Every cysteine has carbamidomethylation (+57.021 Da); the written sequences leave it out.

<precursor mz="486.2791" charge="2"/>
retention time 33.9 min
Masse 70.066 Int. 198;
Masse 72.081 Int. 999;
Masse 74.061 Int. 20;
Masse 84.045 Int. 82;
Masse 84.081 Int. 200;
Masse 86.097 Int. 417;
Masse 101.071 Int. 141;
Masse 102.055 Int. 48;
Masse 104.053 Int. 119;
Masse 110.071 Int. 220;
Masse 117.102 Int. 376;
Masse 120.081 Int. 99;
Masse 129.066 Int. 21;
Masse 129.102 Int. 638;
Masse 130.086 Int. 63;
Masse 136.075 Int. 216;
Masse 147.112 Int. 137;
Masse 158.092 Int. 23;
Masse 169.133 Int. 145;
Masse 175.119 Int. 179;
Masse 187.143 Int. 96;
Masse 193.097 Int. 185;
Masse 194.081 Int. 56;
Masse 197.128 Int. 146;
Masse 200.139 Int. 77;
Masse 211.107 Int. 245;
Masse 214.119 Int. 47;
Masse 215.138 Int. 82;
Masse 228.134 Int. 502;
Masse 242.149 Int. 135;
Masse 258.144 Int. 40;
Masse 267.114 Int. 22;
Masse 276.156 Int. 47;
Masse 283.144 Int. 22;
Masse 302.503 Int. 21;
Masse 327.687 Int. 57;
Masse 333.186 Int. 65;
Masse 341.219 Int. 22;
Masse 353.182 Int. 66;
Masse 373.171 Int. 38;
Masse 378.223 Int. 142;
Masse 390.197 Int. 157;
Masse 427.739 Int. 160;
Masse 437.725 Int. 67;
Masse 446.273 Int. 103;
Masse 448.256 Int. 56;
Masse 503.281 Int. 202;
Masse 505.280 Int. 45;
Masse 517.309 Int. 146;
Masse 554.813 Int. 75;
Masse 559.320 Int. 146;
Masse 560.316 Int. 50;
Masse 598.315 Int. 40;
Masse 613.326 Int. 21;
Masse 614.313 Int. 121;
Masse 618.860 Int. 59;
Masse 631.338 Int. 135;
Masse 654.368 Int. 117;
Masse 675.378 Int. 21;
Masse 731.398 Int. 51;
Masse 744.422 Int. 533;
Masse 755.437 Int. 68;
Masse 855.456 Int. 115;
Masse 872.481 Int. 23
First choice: VQLQLNEK (prob. 99%)
Monoisotopic mass: 970.5447 Da
Intensity explained: 59%
Measured neutral mass: 970.544 Da
Order not fixed by the main ion series: none
Matched peaks: Imm-V at 72.081, Imm-E-H2O at 84.045, Imm-K-NH3 at 84.081, Imm-L/I at 86.097, Imm-Q at 101.071, Imm-E at 102.055, y1-H2O at 129.102, y1-NH3 at 130.086, y1 at 147.112, a2 at 200.139, b2-NH3 at 211.107, b2 at 228.134, int(QL) at 242.149, y2-H2O at 258.144, y2 at 276.156, b3 at 341.219, y3-NH3 at 373.171, y3 at 390.197, y7-H2O²⁺ at 427.739, y4 at 503.281, y5-H2O at 613.326, y5-NH3 at 614.313, y5 at 631.338, y6 at 744.422, y7-NH3 at 855.456, y7 at 872.481
Probable co-eluting peptide: GYKVNLQHALGTR, 3+, precursor 486.27. Ions: y1 at 175.119, y3 at 333.186, y4 at 446.273, b4 at 448.256, y5 at 517.309, y6 at 654.368, b6 at 675.378

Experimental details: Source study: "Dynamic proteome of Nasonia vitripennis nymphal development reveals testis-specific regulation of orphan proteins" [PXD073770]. Source species: Nasonia vitripennis. Digested with trypsin. The measurements were made on Q Exactive HF.